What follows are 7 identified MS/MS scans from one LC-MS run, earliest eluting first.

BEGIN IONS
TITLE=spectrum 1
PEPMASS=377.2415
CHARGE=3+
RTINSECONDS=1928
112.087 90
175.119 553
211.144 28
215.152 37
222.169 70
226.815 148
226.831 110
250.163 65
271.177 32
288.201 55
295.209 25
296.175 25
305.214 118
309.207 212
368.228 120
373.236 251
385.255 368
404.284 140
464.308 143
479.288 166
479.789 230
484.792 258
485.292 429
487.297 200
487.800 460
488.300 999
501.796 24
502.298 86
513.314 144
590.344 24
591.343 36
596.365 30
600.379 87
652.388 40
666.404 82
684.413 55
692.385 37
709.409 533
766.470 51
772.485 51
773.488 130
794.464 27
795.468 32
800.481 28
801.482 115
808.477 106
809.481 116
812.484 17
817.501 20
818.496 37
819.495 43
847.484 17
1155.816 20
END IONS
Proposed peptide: [+304.2071]-VGRQPLR
Confidence: almost certain, 98%
Alternative assignments: -
Modifications: a TMTpro tag on the N-terminus
Mass error: -2.2 ppm
Stretches of unproven order: G2-R3
Annotation:
* 112.087 = Imm-R-NH3
* 175.119 = y(1)
* 271.177 = y(2)-NH3
* 288.201 = y(2)
* 305.214 = tag ion
* 309.207 = b(3)²⁺
* 368.228 = y(3)-NH3
* 373.236 = b(4)²⁺
* 385.255 = y(3)
* 404.284 = b(1)
* 513.314 = y(4)
* 600.379 = b(3)-NH3
* 652.388 = y(5)-NH3
* 709.409 = y(6)-NH3

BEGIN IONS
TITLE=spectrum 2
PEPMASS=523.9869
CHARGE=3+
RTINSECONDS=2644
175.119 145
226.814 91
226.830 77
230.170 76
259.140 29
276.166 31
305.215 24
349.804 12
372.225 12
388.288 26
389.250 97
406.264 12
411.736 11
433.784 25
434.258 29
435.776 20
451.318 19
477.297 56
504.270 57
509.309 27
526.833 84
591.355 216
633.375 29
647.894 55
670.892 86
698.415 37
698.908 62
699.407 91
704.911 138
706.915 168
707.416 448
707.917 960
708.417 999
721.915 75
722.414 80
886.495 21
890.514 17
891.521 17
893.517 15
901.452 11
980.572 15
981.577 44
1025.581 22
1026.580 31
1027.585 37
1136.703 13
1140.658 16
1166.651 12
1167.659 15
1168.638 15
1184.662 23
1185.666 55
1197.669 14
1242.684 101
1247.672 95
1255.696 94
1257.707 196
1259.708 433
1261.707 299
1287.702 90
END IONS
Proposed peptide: [+304.2071]-EK[+304.2071]SVELTR
Confidence: highly likely, 90%
Alternative assignments: -
Modifications: a TMTpro tag on the N-terminus and a TMTpro tag on K2
Mass error: +0.4 ppm
Stretches of unproven order: none
Annotation:
* 175.119 = y(1)
* 259.140 = y(2)-NH3
* 276.166 = y(2)
* 305.215 = tag ion
* 372.225 = y(3)-NH3
* 389.250 = y(3)
* 406.264 = a(1)
* 433.784 = b(2)²⁺
* 434.258 = b(1)
* 477.297 = b(3)²⁺
* 526.833 = b(4)²⁺
* 591.355 = b(5)²⁺
* 647.894 = b(6)²⁺
* 698.415 = b(7)²⁺
* 1136.703 = y(7)

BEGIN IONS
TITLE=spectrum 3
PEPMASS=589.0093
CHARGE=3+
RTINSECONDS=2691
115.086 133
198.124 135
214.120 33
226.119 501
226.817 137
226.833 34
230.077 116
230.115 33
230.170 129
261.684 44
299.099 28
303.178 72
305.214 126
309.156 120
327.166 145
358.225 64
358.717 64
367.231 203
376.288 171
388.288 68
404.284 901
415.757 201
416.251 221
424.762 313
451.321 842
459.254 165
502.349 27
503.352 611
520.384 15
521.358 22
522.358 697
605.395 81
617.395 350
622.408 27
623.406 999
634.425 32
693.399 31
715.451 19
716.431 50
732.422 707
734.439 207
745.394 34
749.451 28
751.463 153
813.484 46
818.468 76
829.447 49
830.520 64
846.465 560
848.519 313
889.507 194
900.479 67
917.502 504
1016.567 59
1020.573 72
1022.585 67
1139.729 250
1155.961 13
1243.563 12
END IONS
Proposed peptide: [+304.2071]-VVNDNAPQTAK[+304.2071]
Confidence: almost certain, 99%
Alternative assignments: -
Modifications: a TMTpro tag on the N-terminus and a TMTpro tag on K11
Mass error: +1.9 ppm
Stretches of unproven order: none
Annotation:
* 198.124 = internal PQ-CO
* 214.120 = internal VN
* 226.119 = internal PQ
* 230.077 = internal ND
* 230.115 = internal QT
* 261.684 = y(2)²⁺
* 305.214 = tag ion
* 309.156 = internal PQT-H2O
* 327.166 = internal PQT
* 367.231 = y(4)-H2O²⁺
* 376.288 = a(1)
* 404.284 = b(1)
* 415.757 = y(5)-H2O²⁺
* 416.251 = y(5)-NH3²⁺
* 424.762 = y(5)²⁺
* 451.321 = y(1)
* 503.352 = b(2)
* 522.358 = y(2)
* 605.395 = y(3)-H2O
* 617.395 = b(3)
* 623.406 = y(3)
* 732.422 = b(4)
* 734.439 = y(4)-NH3
* 751.463 = y(4)
* 818.468 = a(5)
* 829.447 = b(5)-NH3
* 846.465 = b(5)
* 848.519 = y(5)
* 889.507 = a(6)
* 900.479 = b(6)-NH3
* 917.502 = b(6)
* 1016.567 = y(7)-NH3

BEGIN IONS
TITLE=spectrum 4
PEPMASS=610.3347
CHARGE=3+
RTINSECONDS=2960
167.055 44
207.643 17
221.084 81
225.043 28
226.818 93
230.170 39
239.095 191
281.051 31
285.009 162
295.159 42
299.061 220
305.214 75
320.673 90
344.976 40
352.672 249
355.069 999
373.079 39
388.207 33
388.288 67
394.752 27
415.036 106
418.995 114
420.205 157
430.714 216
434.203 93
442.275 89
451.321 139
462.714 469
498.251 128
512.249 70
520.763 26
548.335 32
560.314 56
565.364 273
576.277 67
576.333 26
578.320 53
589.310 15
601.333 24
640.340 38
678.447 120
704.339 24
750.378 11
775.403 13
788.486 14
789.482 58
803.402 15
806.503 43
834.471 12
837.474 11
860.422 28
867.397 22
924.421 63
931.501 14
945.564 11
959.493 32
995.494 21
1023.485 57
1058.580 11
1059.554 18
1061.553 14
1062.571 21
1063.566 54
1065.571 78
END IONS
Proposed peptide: [+304.2071]-HM[+15.9949]DYGVQINK[+304.2071]
Confidence: almost certain, 99%
Alternative assignments: -
Modifications: a TMTpro tag on the N-terminus, oxidation on M2 and a TMTpro tag on K10
Mass error: +1.3 ppm
Stretches of unproven order: none
Annotation:
* 295.159 = b(2)²⁺
* 305.214 = tag ion
* 352.672 = b(3)²⁺
* 434.203 = b(4)²⁺
* 442.275 = b(1)
* 451.321 = y(1)
* 462.714 = b(5)²⁺
* 512.249 = b(6)²⁺
* 548.335 = y(2)-NH3
* 565.364 = y(2)
* 576.277 = b(7)²⁺
* 589.310 = b(2)
* 640.340 = b(3)-CH4SO
* 678.447 = y(3)
* 704.339 = b(3)
* 789.482 = y(4)-NH3
* 803.402 = b(4)-CH4SO
* 806.503 = y(4)
* 860.422 = b(5)-CH4SO
* 867.397 = b(4)
* 924.421 = b(5)
* 945.564 = y(6)-NH3
* 959.493 = b(6)-CH4SO
* 995.494 = a(6)
* 1023.485 = b(6)

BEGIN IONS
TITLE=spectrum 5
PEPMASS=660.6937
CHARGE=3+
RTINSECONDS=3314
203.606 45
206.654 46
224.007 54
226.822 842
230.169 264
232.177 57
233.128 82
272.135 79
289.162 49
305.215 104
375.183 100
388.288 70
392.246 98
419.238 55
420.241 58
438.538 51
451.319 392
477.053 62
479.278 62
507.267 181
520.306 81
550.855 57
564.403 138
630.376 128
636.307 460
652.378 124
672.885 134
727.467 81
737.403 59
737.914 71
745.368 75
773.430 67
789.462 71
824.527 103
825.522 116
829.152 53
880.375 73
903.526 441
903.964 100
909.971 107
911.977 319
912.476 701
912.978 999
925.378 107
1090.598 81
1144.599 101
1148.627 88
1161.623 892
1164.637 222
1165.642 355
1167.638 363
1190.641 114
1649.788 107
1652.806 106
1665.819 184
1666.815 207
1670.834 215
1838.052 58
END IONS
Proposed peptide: [+304.2071]-SYLK[+304.2071]EDEAFNR
Confidence: highly likely, 90%
Alternative assignments: -
Modifications: a TMTpro tag on the N-terminus and a TMTpro tag on K4
Mass error: -0.8 ppm
Stretches of unproven order: Y2-K4, E5-D6, A8-F9, N10-R11
Annotation:
* 272.135 = y(2)-NH3
* 289.162 = y(2)
* 305.215 = tag ion
* 392.246 = b(1)
* 507.267 = y(4)
* 550.855 = b(4)²⁺
* 636.307 = y(5)
* 672.885 = b(6)²⁺
* 737.403 = b(7)²⁺
* 880.375 = y(7)

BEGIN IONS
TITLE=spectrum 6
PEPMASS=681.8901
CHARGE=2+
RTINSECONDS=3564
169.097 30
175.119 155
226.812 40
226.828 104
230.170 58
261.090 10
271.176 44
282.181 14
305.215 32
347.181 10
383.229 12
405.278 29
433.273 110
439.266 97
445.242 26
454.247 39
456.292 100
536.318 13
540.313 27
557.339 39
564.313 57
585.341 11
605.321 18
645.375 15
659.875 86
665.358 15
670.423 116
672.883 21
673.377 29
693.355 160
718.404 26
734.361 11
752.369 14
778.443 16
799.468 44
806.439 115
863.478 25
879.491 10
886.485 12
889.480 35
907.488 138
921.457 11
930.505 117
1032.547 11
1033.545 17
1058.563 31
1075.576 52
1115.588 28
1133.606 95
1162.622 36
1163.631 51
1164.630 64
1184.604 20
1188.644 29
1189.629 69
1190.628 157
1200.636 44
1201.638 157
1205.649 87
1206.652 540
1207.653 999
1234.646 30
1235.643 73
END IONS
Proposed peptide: [+304.2071]-QMEITPAIR
Confidence: almost certain, 99%
Alternative assignments: -
Modifications: a TMTpro tag on the N-terminus
Mass error: -0.4 ppm
Stretches of unproven order: P6-A7
Annotation:
* 175.119 = y(1)
* 271.176 = y(2)-NH3
* 282.181 = internal PAI
* 305.215 = tag ion
* 383.229 = internal ITPA
* 405.278 = a(1)
* 433.273 = b(1)
* 439.266 = y(4)-NH3
* 456.292 = y(4)
* 536.318 = a(2)
* 540.313 = y(5)-NH3
* 557.339 = y(5)
* 564.313 = b(2)
* 665.358 = a(3)
* 670.423 = y(6)
* 672.883 = precursor-H2O²⁺
* 673.377 = precursor-NH3²⁺
* 693.355 = b(3)
* 778.443 = a(4)
* 799.468 = y(7)
* 806.439 = b(4)
* 879.491 = a(5)
* 889.480 = b(5)-H2O
* 907.488 = b(5)
* 930.505 = y(8)
* 1075.576 = b(7)

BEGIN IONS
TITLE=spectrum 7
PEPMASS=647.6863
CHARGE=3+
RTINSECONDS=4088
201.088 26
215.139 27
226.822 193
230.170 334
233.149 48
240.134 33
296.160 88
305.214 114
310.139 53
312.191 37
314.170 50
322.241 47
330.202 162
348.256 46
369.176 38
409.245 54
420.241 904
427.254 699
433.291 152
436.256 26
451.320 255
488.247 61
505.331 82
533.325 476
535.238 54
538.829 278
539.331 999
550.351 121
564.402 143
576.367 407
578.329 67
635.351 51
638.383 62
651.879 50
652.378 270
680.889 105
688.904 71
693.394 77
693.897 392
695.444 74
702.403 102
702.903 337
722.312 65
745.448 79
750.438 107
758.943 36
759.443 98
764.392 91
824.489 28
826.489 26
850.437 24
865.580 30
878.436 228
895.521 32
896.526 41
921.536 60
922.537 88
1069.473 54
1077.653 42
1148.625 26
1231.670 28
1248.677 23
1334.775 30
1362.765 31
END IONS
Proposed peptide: [+304.2071]-MAAGENPAAEMIK[+304.2071]
Confidence: highly likely, 90%
Alternative assignments: -
Modifications: a TMTpro tag on the N-terminus and a TMTpro tag on K13
Mass error: +0.7 ppm
Stretches of unproven order: P7-A8
Annotation:
* 305.214 = tag ion
* 436.256 = b(1)
* 451.320 = y(1)
* 564.402 = y(2)
* 578.329 = b(3)
* 635.351 = b(4)
* 695.444 = y(3)
* 764.392 = b(5)
* 824.489 = y(4)
* 850.437 = a(6)
* 878.436 = b(6)
* 895.521 = y(5)

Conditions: Protease used: trypsin. What were the spectra measured on? Orbitrap Fusion Lumos.